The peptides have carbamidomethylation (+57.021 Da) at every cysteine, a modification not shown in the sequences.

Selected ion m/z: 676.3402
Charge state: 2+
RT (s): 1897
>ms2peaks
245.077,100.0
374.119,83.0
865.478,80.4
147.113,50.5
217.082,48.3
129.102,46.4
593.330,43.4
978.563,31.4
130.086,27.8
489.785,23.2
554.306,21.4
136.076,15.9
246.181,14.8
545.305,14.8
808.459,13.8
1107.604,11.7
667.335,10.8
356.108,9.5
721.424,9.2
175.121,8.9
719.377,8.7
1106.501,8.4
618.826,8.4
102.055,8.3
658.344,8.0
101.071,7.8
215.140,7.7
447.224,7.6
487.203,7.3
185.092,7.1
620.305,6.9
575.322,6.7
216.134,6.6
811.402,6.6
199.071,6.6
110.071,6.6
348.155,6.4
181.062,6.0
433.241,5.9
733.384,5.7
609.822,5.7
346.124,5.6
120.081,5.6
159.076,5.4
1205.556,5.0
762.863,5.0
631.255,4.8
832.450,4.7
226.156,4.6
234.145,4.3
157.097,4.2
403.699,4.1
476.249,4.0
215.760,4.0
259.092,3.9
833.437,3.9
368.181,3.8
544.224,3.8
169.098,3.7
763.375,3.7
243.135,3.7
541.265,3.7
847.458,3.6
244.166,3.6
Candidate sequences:
#1 DEELGSKPSYVK: confident, 99%
Theoretical neutral mass: 1350.6667 Da
Error: -0.6 ppm
Share of listed intensity explained: 85%
Bonds covered: 9 of 11
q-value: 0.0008
Protein's organism: Ectocarpus siliculosus
Precursor neutral mass: 1350.666 Da
Cleavage: one end was not made by the enzyme
Interpreted peaks: b2 at 245.077; b3 at 374.119; y8 at 865.478; y1 at 147.113; a2 at 217.082; y1-H2O at 129.102; y5 at 593.330; y9 at 978.563; y1-NH3 at 130.086; y9++ at 489.785; y10++ at 554.306; imm. Y at 136.076; y2 at 246.181; y10-H2O++ at 545.305; y7 at 808.459; y10 at 1107.604; precursor-H2O++ at 667.335; b3-H2O at 356.108; y6 at 721.424; b10 at 1106.501; y11++ at 618.826; imm. E at 102.055; int. EL-CO at 215.140; int. PSYV at 447.224; b4 at 487.203; int. PS at 185.092; y5-H2O at 575.322; int. SK at 216.134; int. PSY at 348.155; y8++ at 433.241; y11-H2O++ at 609.822; a3 at 346.124; b6 at 631.255; int. KP at 226.156; int. PS-CO at 157.097; int. KPSY at 476.249; int. EE at 259.092; b5 at 544.224; int. EL at 243.135

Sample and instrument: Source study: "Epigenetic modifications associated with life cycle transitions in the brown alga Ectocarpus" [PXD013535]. Sampled organism(s): Ectocarpus siliculosus. Sample conditions: strain: Ec32; material: histones from isolated nuclei; extract: acid-extracted histones, SDS-PAGE gel band, protease digest. Digestion protease: trypsin. Instrument = Q Exactive HF-X; fragmentation = HCD.